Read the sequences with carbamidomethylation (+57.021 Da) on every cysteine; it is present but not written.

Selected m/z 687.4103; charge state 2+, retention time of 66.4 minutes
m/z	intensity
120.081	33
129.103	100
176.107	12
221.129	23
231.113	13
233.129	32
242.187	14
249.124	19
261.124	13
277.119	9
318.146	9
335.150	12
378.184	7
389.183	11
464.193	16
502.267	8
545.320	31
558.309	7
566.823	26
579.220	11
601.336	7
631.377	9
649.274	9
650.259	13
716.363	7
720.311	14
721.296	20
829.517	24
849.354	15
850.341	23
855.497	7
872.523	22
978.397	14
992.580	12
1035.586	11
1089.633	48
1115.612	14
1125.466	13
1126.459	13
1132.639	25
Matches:
* LKPYGALVDK[Carbamyl]VK	0.35
What each peak is:
120.081	33	n/a
129.103	100	y1-H2O
176.107	12	n/a
221.129	23	n/a
231.113	13	n/a
233.129	32	n/a
242.187	14	b2
249.124	19	n/a
261.124	13	n/a
277.119	9	n/a
318.146	9	n/a
335.150	12	n/a
378.184	7	n/a
389.183	11	n/a
464.193	16	n/a
502.267	8	n/a
545.320	31	n/a
558.309	7	y10-NH3²⁺
566.823	26	y10²⁺
579.220	11	n/a
601.336	7	n/a
631.377	9	y5
649.274	9	n/a
650.259	13	n/a
716.363	7	n/a
720.311	14	n/a
721.296	20	n/a
829.517	24	n/a
849.354	15	n/a
850.341	23	n/a
855.497	7	y8-NH3
872.523	22	y8
978.397	14	n/a
992.580	12	n/a
1035.586	11	y9
1089.633	48	n/a
1115.612	14	y10-NH3
1125.466	13	n/a
1126.459	13	n/a
1132.639	25	y10

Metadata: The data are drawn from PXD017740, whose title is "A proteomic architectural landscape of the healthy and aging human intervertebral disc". Material from Homo sapiens was analysed. enzyme=trypsin. Mass spectrometer: Orbitrap Fusion Lumos. Fragmentation method: HCD.